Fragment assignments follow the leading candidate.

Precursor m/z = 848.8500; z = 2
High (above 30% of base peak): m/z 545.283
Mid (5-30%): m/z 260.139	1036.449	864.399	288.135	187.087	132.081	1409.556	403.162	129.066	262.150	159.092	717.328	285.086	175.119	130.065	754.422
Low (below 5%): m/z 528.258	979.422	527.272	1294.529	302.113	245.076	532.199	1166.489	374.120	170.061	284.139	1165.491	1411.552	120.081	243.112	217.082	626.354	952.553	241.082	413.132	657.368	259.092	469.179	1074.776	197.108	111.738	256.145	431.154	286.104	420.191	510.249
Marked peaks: [(175.12, "y1"), (262.15, "y2"), (545.28, "y4"), (717.33, "y6"), (864.40, "y7"), (979.42, "y8"), (1036.45, "y9"), (1165.49, "y10"), (1294.53, "y11"), (1409.56, "y12"), (288.14, "b2"), (403.16, "b3"), (532.20, "b4"), (527.27, "y4-H2O"), (528.26, "y4-NH3"), (260.14, "a2"), (217.08, "internal DE-CO"), (241.08, "internal EE-H2O"), (245.08, "internal DE"), (256.15, "internal PW-CO"), (259.09, "internal EE"), (284.14, "internal PW"), (302.11, "internal WD"), (374.12, "internal DEE"), (431.15, "internal WDE"), (120.08, "immonium F"), (159.09, "immonium W")]
Rank 1: TWDEEGDFGDPWSR - firm
Modifications: none; Formula: C75H97N19O27; Mass error: +3.1 ppm; Bond coverage: 10 of 13; Protein's organism: Homo sapiens; Order not shown by the fragments: T1-W2, G9-D10, P11-W12

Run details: Organism of origin: Homo sapiens. Fragmentation used: HCD.